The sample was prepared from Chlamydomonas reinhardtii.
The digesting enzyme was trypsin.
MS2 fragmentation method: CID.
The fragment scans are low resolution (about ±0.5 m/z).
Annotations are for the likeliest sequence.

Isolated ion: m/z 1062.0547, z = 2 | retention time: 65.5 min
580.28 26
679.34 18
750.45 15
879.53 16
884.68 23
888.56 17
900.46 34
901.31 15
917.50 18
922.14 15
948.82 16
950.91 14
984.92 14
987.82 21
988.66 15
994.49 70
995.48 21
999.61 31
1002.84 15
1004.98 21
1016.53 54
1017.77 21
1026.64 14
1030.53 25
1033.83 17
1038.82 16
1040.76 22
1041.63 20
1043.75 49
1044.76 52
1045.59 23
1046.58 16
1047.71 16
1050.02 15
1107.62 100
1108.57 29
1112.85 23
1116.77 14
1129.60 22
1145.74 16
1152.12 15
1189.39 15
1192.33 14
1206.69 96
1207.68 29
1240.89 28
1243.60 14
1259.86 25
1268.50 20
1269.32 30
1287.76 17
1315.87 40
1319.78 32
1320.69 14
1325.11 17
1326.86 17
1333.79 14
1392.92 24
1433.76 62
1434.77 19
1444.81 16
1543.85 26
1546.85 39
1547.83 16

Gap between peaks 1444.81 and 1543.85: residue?
The spacing comes out at 99.04. That corresponds to valine (V), residue mass 99.07.

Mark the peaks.
580.28	y4
679.34	y5
750.45	y6
879.53	y7
994.49	y8
1107.62	y9
1206.69	y10
1319.78	y11
1433.76	y12
1546.85	y13
917.50	b8
1016.53	b9
1129.60	b10
1444.81	b13
1543.85	b14
900.46	b8-17
901.31	b8-17 isotope
995.48	y8 isotope
1108.57	y9 isotope
1207.68	y10 isotope
1320.69	y11 isotope
1434.77	y12 isotope
1547.83	y13 isotope

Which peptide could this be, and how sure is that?
GYDQLLNLVIDEAVEYLR
Confidence: 99%
Alternatives: none

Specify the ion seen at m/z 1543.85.
The peak at m/z 1543.85 belongs to b14, i.e. the first 14 residues (GYDQLLNLVIDEAV), charge 1+.

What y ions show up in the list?
y4, y5, y6, y7, y8, y9, y10, y11, y12 and y13.

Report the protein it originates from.
Sm domain-containing protein (CHLRE_03g164101v5, A8IFM6), residues 36 to 53.